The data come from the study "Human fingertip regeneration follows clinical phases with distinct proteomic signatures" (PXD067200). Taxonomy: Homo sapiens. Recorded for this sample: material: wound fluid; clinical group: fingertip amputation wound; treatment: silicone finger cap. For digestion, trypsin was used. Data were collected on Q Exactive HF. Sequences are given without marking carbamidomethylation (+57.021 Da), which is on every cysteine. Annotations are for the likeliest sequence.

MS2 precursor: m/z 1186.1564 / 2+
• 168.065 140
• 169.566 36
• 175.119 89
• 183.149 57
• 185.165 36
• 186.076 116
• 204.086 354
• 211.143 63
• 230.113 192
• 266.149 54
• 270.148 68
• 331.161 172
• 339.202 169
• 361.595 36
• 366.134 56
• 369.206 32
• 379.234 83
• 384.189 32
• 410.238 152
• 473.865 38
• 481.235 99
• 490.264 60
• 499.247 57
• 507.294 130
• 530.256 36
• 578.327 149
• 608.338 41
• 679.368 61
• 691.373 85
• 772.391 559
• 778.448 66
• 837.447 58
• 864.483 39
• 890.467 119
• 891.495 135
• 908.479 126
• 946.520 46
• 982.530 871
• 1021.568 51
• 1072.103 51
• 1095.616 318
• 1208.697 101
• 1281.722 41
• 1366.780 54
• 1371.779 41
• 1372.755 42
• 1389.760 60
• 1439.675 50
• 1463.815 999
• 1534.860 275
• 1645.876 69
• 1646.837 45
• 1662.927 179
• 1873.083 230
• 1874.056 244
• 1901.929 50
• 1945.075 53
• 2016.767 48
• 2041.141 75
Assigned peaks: 175.119 y(1), 490.264 y(4), 772.391 y(7), 982.530 y(9), 1095.616 y(10), 1208.697 y(11), 1366.780 y(13), 1463.815 y(14), 1534.860 y(15), 1662.927 y(16), 1873.083 y(18), 2041.141 y(20), 230.113 b(2), 331.161 b(3), 499.247 b(5), 837.447 b(8), 908.479 b(9), 1389.760 b(14), 1645.876 y(16)-17, 481.235 b(5)-18, 691.373 b(7)-18, 890.467 b(9)-18, 1371.779 b(14)-18, 1372.755 b(14)-17, 183.149 internal PI-28, 211.143 internal PI, 266.149 internal PAP, 339.202 internal PIQ, 379.234 internal PAPI, 384.189 internal QAPS, 410.238 internal APIQ, 507.294 internal PAPIQ, 578.327 internal PAPIQA
Best match: TQTPAPIQAPSAILPLPGQSVER
ID confidence: 0.99
PTMs: none
Calculated monoisotopic mass: 2370.2907 Da
Error: +3.2 ppm
Matched intensity: 75%
Protein's organism: Homo sapiens
Termini: one end was not made by the enzyme
Order taken from the database: T1-Q2, P4-A5, P6-I7, S11-A12, P15-L16, P17-Q19, S20-E22